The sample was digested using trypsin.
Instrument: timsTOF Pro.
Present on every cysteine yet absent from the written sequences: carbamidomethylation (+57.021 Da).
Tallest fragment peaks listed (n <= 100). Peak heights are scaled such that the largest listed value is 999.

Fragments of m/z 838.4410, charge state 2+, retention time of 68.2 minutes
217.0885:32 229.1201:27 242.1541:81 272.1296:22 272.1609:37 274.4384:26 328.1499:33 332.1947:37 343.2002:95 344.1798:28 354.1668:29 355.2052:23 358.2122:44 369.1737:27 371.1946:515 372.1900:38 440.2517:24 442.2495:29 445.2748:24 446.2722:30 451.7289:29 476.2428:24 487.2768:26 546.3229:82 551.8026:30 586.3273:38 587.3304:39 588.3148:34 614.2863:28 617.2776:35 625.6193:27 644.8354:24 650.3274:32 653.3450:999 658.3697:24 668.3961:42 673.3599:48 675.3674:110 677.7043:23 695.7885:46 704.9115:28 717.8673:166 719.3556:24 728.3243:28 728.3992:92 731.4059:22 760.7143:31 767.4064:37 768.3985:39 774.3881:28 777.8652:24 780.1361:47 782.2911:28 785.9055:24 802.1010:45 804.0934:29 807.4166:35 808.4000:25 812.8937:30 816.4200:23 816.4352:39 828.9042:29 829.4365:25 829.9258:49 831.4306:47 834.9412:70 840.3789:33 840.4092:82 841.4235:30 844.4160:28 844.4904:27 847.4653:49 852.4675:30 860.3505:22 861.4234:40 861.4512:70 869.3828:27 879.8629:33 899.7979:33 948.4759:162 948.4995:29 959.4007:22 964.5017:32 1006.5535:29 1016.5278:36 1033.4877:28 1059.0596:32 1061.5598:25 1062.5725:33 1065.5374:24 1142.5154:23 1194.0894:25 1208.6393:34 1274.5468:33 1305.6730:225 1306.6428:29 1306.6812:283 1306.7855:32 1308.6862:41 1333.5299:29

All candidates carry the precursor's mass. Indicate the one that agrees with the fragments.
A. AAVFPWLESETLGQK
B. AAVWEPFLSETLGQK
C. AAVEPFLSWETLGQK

C, which is AAVEPFLSWETLGQK. Tally of matched b and y ions: 7 for A, 7 for B and 15 for C.

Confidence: 99%
Peak annotations:
int VE	229.1201
b3	242.1541
int TLG	272.1609
y3	332.1947
a4	343.2002
int ETL	344.1798
int PFL	358.2122
b4	371.1946
y4	445.2748
y5	546.3229
y11-NH3^2	644.8354
y11^2	653.3450
y6	675.3674
y12^2	717.8673
b7	728.3992
y13^2	767.4064
parent-H2O^2	829.4365
parent-NH3^2	829.9258
y7-NH3	844.4160
y7	861.4512
y8	948.4759
y9	1061.5598
y9 isotope	1062.5725
y10	1208.6393
y11	1305.6730
y11 isotope	1306.6812